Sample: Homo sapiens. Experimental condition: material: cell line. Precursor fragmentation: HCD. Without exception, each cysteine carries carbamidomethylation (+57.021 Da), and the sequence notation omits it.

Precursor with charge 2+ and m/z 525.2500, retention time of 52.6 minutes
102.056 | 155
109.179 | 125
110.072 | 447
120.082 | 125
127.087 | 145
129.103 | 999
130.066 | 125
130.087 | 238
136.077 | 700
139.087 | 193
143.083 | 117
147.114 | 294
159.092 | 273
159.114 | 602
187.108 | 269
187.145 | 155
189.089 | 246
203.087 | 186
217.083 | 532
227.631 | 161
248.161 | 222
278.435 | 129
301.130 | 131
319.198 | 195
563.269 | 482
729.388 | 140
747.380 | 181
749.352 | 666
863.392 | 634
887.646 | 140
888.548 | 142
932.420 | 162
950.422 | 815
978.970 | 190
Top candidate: VSNWDEATK
Estimated confidence: 0.99
Mods: none
Elemental formula: C45H68N12O17
Calculated monoisotopic mass: 1048.4825 Da
Observed mass: 1048.485 Da
Fragment assignments:
102.056: imm(E)
129.103: y1-H2O+
130.087: y1-NH3+
147.114: y1+
159.092: imm(W)
159.114: a2+
187.108: b2+
248.161: y2+
301.130: int NW
319.198: y3+
563.269: y5+
749.352: y6+
863.392: y7+
932.420: y8-H2O+
950.422: y8+